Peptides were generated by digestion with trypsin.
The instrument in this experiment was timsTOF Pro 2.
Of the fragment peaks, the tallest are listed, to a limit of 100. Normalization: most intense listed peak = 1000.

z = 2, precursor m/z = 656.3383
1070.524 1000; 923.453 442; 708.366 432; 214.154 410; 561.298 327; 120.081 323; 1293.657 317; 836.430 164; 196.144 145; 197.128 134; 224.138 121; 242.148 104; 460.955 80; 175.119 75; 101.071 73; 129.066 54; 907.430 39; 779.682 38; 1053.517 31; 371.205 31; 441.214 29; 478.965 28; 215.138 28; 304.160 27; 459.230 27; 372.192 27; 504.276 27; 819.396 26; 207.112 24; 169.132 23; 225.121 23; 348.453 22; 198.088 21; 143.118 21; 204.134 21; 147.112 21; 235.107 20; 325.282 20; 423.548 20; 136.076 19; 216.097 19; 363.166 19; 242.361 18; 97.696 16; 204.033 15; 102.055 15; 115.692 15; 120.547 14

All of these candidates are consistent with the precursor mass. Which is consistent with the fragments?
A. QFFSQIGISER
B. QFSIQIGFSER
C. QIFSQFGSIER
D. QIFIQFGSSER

Option C.

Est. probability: 99%
Peak identities: 175.12 = y1 | 304.16 = y2 | 504.28 = y4 | 561.30 = y5 | 708.37 = y6 | 836.43 = y7 | 923.45 = y8 | 1070.52 = y9 | 242.15 = b2 | 819.40 = y7-NH3 | 224.14 = b2-H2O | 225.12 = b2-NH3 | 371.21 = b3-H2O | 372.19 = b3-NH3 | 101.07 = a1 | 214.15 = a2 | 198.09 = int(SQ-H2O) | 207.11 = int(FS-CO) | 216.10 = int(SQ) | 235.11 = int(FS) | 363.17 = int(FSQ) | 102.06 = Imm-E | 120.08 = Imm-F